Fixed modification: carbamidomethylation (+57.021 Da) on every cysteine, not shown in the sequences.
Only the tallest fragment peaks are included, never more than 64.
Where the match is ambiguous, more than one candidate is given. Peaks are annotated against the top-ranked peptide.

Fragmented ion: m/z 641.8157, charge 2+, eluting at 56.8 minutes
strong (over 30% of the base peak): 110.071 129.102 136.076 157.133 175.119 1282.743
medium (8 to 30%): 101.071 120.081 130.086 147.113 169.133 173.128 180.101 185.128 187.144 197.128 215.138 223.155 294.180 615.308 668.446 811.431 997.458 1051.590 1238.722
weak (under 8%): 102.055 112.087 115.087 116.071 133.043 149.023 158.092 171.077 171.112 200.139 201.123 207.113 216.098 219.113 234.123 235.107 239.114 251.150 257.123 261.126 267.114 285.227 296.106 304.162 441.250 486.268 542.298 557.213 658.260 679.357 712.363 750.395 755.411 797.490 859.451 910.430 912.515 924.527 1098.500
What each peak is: 110.071 H immonium, 120.081 F immonium, 129.102 y1-H2O, 130.086 y1-NH3, 133.043 C(cam) immonium, 147.113 y1, 157.133 a2, 185.128 b2, 294.180 y2, 441.250 y3, 542.298 y4, 679.357 y5, 750.395 y6, 910.430 y7, 997.458 y8, 1098.500 y9
What it could be: {"ALTSCAHTFFK": "very strong, 99%"}
Modified residues: only the fixed ones | Elemental formula: C58H87N15O16S | Calculated mass: 1281.6176 Da | Mass error: -0.6 ppm | Cleavages seen: 9 of 10 | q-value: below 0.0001 | Protein: NADH dehydrogenase [ubiquinone] 1 alpha subcomplex subunit 8 (G4VIB9) | Position in protein: 63-73 | Stretches of unproven order: A1-L2
Further peaks fit a co-eluting peptide: TIRDEPVILAR, 2+, precursor 641.88. Ions: 175.119 y1, 215.138 b2, 486.268 b4, 615.308 b5, 668.446 y6, 712.363 b6, 797.490 y7, 811.431 b7, 912.515 y8

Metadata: Sample species: Schistosoma mansoni. Sample conditions: material: male head; time: adult, 45 days after mouse infection; sex: male. Cleaved with trypsin.